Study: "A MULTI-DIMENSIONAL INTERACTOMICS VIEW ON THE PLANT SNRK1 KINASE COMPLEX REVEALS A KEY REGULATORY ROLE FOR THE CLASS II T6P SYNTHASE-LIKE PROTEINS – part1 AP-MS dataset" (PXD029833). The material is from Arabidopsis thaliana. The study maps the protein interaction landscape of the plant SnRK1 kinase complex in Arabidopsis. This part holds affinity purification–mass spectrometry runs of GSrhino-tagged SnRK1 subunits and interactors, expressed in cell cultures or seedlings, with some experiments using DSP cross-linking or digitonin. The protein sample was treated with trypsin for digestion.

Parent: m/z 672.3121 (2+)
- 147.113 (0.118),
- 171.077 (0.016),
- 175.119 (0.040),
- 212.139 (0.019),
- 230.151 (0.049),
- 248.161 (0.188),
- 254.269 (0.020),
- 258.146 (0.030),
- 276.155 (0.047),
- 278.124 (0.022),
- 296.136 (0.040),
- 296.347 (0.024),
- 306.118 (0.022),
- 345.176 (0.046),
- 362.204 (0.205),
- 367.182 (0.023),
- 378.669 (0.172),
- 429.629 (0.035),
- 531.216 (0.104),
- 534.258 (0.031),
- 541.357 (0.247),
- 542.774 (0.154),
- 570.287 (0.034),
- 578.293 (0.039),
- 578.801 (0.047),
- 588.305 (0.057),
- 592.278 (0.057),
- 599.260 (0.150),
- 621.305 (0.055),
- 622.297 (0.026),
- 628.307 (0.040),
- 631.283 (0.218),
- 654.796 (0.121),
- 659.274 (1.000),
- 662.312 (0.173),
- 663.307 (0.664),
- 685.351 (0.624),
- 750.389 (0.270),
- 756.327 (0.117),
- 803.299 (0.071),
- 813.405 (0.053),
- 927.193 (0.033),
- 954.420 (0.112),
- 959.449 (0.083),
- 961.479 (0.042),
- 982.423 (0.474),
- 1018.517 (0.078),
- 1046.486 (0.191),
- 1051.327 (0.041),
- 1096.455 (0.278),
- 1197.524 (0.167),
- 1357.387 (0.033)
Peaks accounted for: 659.274 [b7]; 663.307 [parent-H2O²⁺]; 685.351 [y6]; 982.423 [b10]; 1096.455 [b11]; 631.283 [a7]; 362.204 [y3]; 248.161 [y2]; 378.669 [b8²⁺]; 1197.524 [b12]; 542.774 [y10²⁺]; 599.260 [b12²⁺]; 147.113 [y1]; 756.327 [b8]; 531.216 [b5]; 588.305 [y5]; 813.405 [y8]; 230.151 [y2-H2O]; 345.176 [y3-NH3]; 570.287 [y5-H2O]; 534.258 [y10-NH3²⁺]
Assignment: GSDRDGAPPENTK (99%)
Modified residues: none
Chemical formula: C53H86N18O23
Calculated monoisotopic mass: 1342.6113 Da
Mass error: -1.2 ppm
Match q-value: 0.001
Measured neutral mass: 1342.610 Da
Residues whose order the peaks leave open: G1-D3, R4-D5, G6-A7, P9-E10